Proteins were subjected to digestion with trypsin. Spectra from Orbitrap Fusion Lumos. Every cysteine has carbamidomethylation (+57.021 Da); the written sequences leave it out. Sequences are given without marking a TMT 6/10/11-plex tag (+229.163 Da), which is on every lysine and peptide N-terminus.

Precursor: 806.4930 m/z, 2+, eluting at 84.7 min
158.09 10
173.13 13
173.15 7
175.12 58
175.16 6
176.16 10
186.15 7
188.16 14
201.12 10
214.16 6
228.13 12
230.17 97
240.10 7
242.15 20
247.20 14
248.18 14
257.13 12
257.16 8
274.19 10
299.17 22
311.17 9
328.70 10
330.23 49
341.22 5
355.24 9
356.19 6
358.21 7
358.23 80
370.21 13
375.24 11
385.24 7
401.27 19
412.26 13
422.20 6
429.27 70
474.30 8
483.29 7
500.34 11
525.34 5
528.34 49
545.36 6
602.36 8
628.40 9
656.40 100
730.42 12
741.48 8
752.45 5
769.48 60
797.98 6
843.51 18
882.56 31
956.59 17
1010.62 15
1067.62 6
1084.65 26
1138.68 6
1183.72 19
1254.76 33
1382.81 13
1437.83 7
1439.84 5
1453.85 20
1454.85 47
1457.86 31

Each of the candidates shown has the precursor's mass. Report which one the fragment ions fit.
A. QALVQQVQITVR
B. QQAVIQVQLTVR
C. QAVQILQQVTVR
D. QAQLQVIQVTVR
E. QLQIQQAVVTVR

QAVQILQQVTVR (C).

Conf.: very strong
Ions assigned: 158.09 -> y1-17 | 173.13 -> internal VT-28 | 175.12 -> y1 | 201.12 -> internal VT | 214.16 -> internal QI-28 | 228.13 -> internal VQ | 230.17 -> intact tag | 242.15 -> internal QI | 257.13 -> internal QQ | 257.16 -> y2-17 | 274.19 -> y2 | 299.17 -> internal AVQ | 330.23 -> a1 | 341.22 -> internal VQI | 355.24 -> internal QIL | 356.19 -> internal QQV | 358.21 -> y3-17 | 358.23 -> b1 | 370.21 -> internal LQQ | 375.24 -> y3 | 401.27 -> a2 | 412.26 -> internal AVQI | 429.27 -> b2 | 474.30 -> y4 | 483.29 -> internal QILQ | 500.34 -> a3 | 528.34 -> b3 | 602.36 -> y5 | 628.40 -> a4 | 656.40 -> b4 | 730.42 -> y6 | 741.48 -> a5 | 752.45 -> b5-17 | 769.48 -> b5 | 797.98 -> prec-17^2 | 843.51 -> y7 | 882.56 -> b6 | 956.59 -> y8 | 1010.62 -> b7 | 1067.62 -> y9-17 | 1084.65 -> y9 | 1138.68 -> b8 | 1183.72 -> y10 | 1254.76 -> y11